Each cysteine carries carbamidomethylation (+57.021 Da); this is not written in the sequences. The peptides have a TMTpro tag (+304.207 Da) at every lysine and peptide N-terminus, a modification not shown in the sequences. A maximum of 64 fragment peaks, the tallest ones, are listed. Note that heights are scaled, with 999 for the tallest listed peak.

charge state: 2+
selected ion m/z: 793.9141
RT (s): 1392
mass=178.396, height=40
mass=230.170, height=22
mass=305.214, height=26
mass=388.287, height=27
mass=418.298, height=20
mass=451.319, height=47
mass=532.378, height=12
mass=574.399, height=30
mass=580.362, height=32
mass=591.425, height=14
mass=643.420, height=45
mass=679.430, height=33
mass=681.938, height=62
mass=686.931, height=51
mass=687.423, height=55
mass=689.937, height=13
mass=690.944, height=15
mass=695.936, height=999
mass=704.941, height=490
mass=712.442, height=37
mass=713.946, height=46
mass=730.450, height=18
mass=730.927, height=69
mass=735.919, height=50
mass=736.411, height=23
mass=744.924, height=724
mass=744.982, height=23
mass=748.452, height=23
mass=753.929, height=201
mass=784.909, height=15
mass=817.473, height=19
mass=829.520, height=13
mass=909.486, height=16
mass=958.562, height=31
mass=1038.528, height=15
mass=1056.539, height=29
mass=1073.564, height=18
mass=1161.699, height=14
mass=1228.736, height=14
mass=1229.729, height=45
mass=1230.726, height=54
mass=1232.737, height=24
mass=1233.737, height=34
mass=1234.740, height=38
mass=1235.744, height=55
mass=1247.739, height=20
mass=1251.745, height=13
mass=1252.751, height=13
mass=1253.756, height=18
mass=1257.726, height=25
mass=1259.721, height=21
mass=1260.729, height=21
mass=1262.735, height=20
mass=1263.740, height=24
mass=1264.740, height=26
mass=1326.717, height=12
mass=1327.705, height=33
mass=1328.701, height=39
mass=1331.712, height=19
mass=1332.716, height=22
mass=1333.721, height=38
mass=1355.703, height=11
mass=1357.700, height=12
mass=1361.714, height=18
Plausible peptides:
1. IRS[+79.9663]S[+79.9663]VEK (confidence 0.99)
Modified residues: phosphorylation on S3 and phosphorylation on S4
Calculated mass: 1585.8127 Da
Intensity explained: 25%
Cleavages seen: 5 of 6
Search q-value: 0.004
Protein: Peptidyl-prolyl cis-trans isomerase G (PPIG, Q13427)
Position in protein: 714-720
Order not shown by the fragments: none
Peak annotations: cleaved tag = 305.21, b1 = 418.30, y1 = 451.32, b2 = 574.40, y2 = 580.36, b3-H3PO4 = 643.42, y3 = 679.43, p-H3PO4++ = 744.92, y4-H3PO4 = 748.45, p-H2O++ = 784.91, b5-H3PO4 = 909.49, b6-H3PO4 = 1038.53

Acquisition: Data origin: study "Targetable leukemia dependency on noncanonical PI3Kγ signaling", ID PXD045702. The analysed material came from Homo sapiens. Experimental condition: extract: phosphopeptide enrichment (Fe-NTA). enzyme=trypsin. Acquisition: HCD on Orbitrap Fusion Lumos.